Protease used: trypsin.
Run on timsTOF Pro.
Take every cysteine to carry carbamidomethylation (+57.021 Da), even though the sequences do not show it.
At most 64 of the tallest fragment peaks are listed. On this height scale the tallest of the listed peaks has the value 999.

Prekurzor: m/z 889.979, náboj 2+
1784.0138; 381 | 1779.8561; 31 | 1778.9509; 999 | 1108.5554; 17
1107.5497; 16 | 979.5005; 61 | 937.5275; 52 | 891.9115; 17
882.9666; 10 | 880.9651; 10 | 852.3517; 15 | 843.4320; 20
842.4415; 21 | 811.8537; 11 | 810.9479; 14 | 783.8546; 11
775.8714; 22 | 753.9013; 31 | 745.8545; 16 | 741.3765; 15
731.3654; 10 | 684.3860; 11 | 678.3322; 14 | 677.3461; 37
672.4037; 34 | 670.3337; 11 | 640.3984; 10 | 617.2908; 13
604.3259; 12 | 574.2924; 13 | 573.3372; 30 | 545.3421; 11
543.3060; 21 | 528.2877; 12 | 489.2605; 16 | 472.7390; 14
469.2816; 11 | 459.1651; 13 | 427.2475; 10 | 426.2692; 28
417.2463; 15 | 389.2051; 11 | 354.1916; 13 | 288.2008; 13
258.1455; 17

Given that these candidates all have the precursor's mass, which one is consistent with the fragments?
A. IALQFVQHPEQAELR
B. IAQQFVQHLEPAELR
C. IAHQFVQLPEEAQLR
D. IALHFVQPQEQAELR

Final answer: A, IALQFVQHPEQAELR.

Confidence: 0.99
Labelled peaks: {"y2+": 288.2008, "y3+": 417.2463, "y7+": 842.4415, "y8+": 979.5005, "y9+": 1107.5497, "y11++": 677.3461, "y12++": 741.3765, "b4+": 426.2692, "b5+": 573.3372, "b6+": 672.4037, "b8+": 937.5275, "a5+": 545.3421, "prec-H2O++": 880.9651, "prec+": 1778.9509, "y9+ iso1": 1108.5554}